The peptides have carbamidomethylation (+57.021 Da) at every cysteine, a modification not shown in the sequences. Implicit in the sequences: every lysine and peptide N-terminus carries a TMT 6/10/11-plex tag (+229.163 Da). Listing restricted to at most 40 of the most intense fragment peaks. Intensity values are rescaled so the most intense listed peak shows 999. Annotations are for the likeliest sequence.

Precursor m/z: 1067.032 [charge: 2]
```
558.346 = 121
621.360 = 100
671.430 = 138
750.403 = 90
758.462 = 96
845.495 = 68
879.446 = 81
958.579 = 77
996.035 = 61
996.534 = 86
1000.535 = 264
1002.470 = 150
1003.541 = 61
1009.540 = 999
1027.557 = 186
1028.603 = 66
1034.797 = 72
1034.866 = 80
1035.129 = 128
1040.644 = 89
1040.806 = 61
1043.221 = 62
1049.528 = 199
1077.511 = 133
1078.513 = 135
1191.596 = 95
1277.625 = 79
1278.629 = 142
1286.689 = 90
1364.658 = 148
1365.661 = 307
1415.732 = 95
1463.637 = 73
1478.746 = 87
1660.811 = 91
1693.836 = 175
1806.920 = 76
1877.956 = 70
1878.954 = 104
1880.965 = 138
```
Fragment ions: y3+ +MNK = 621.360, y4+ +E = 750.403, y5+ +E = 879.446, b4+ = 558.346, b5+ +I = 671.430, b6+ +S = 758.462, b7+ +S = 845.495, b8+ +I = 958.579, y7-H3PO4+ = 1077.511, y9-H3PO4+ = 1277.625, y10-H3PO4+ = 1364.658, b11-H2O+ = 1365.661, y7-H3PO4+ iso1 = 1078.513
Peptide matches: {"LGGTISSIS(+79.97)EEEMNK": "confident"}
Formula: C81[13C]8H152N19[15N]2O34PS
Share of listed intensity explained: 29%
Bond coverage: 8 of 14
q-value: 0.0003
Protein: Ubiquitin regulatory protein, putative (PF3D7_0808300, Q8IAS1)

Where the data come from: Source organism: Plasmodium falciparum 3D7. Recorded for this sample: strain: 3D7 DiCre PP7-HA:loxP; material: schizonts (saponin-lysed parasite pellet); medium: RPMI 1640 with Albumax II in human erythrocytes; extract: SMOAC phosphopeptide enrichment, basic reversed-phase fractionation; tmt channels: vehicle (DMSO) vs rapamycin-induced PP7 disruption, 5 each; fraction: fraction 4. Proteins were proteolysed with trypsin. How were the spectra acquired? On Orbitrap Eclipse, using CID.